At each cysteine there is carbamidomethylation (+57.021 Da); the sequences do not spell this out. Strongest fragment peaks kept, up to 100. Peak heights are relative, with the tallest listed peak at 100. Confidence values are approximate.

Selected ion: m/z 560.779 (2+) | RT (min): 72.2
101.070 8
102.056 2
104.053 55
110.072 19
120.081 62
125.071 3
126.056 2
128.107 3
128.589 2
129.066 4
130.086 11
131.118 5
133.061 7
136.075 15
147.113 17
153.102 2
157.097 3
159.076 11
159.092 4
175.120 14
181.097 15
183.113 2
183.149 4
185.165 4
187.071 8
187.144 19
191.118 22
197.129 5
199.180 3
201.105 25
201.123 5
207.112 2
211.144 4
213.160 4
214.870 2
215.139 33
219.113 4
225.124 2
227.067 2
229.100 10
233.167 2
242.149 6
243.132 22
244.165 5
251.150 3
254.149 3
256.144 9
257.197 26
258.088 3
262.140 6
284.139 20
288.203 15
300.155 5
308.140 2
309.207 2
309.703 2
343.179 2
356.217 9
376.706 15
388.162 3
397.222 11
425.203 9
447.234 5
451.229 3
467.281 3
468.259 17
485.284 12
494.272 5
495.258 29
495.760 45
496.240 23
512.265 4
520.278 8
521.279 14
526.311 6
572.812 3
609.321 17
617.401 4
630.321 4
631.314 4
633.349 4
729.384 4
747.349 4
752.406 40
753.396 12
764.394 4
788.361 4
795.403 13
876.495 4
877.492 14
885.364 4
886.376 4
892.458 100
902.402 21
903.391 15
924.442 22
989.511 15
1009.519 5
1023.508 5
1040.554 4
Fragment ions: y1+ at 147.113, y2+ at 262.140, y3+ at 425.203, y4+ at 496.240, y5+ at 609.321, y6+ at 795.403, y7+ at 892.458, y8+ at 989.511, y8++ at 495.258, b2+ at 229.100, y1-NH3+ at 130.086, b3-H2O+ at 308.140, a2+ at 201.105, int PWL at 397.222, int PWLA at 468.259, int PPWL at 494.272, imm(M) at 104.053, imm(Y) at 136.075, imm(W) at 159.092
Possible peptides:
1. MPPWLAYDK (0.99)
Matched intensity: 35%; Backbone bonds with an ion: 8 of 8; Measured neutral mass: 1119.543 Da

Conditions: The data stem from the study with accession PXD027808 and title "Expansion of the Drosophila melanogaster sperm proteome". Material from Drosophila melanogaster was analysed. Conditions of this sample: strain: w1118; material: sperm from seminal vesicles; time: 7 days old; medium: cornmeal medium. Digestion enzyme: trypsin. Measured on Q Exactive.